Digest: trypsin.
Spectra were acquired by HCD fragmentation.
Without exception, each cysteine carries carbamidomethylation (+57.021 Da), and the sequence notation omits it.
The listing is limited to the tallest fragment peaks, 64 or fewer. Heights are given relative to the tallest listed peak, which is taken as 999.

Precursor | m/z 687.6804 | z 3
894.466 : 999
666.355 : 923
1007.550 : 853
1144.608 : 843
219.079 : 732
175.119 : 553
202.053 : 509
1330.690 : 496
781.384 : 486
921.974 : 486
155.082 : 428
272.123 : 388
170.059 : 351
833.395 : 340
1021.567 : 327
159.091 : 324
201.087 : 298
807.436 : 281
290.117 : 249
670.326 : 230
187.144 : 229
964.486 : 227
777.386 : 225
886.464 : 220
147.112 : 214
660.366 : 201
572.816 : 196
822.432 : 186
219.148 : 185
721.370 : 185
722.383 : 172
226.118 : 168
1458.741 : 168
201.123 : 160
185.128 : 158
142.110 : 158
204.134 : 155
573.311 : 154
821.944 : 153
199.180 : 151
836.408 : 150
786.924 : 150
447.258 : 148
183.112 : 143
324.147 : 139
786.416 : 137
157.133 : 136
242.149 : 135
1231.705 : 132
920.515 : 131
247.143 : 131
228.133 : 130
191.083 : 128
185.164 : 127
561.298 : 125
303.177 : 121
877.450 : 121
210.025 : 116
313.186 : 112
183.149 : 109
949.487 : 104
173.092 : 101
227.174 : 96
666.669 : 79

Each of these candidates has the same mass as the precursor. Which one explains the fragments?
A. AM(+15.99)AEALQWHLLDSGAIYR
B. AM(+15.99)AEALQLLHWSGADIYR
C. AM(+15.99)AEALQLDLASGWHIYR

A: AM(+15.99)AEALQWHLLDSGAIYR.

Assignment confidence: very strong, 99%
Fragment annotation:
- 175.119: y1
- 666.355: y6
- 781.384: y7
- 894.466: y8
- 1007.550: y9
- 1144.608: y10
- 572.816: y10++
- 1330.690: y11
- 1458.741: y12
- 786.416: y13++
- 821.944: y14++
- 886.464: y15++
- 921.974: y16++
- 219.079: b2
- 290.117: b3
- 877.450: y8-NH3
- 721.370: y12-NH3++
- 155.082: b2-CH4SO
- 226.118: b3-CH4SO
- 191.083: a2
- 157.133: internal AL-CO
- 173.092: internal AE-CO
- 185.128: internal AL
- 199.180: internal LL-CO
- 201.087: internal AE
- 227.174: internal LL
- 242.149: internal LQ
- 272.123: internal AEA
- 313.186: internal ALQ
- 324.147: internal WH
- 159.091: Imm-W
- 786.924: y13++ 13C